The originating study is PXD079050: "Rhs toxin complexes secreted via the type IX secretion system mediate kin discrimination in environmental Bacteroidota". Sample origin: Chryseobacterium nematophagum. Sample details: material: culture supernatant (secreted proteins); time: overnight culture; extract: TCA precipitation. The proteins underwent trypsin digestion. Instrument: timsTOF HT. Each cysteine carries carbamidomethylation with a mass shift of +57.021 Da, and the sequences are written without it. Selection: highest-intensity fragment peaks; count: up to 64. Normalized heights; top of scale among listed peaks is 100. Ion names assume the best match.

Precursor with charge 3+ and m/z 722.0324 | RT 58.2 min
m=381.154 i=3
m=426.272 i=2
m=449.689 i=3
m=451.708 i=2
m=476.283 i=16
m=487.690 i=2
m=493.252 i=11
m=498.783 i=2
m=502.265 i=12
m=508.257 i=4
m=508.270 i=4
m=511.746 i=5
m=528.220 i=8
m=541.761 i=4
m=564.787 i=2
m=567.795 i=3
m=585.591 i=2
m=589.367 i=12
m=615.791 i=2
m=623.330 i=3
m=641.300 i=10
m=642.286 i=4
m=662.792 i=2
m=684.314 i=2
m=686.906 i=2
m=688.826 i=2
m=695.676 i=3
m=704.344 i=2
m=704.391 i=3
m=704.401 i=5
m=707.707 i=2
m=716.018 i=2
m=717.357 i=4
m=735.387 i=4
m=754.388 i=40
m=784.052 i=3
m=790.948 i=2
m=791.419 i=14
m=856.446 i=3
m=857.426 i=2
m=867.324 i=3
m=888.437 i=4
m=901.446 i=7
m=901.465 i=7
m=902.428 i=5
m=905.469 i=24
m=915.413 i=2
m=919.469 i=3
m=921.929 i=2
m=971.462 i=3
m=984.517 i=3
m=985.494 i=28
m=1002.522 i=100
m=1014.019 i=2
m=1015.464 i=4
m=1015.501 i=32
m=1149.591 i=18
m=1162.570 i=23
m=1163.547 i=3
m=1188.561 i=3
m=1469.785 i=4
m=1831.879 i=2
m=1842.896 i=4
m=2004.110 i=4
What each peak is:
y_4: 476.28
y_5 +I: 589.37
y_6 +D: 704.39
y_7 +S: 791.42
y_8 +N: 905.47
y_9 +P: 1002.52
y_10 +F: 1149.59
b_3 +NEH: 381.15
b_4 +F: 528.22
b_5 +L: 641.30
b_6 +I: 754.39
b_7 +F: 901.47
b_8 +N: 1015.50
b_8++: 508.26
b_9 +F: 1162.57
y_9-H2O: 984.52
y_9-NH3: 985.49
y_9-NH3++: 493.25
Possible identities:
1. NEHFLIFNFPNSDISLTR - 99%
Molecular formula: C99H146N26O29
Intensity explained: 70%
Bonds covered: 12 of 17
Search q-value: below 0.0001
From protein: Uncharacterized protein (D1632_06175, A0A3M7LB10)
Species: Chryseobacterium nematophagum
Precursor neutral mass: 2163.075 Da
Order taken from the database: N1-H3, S15-R18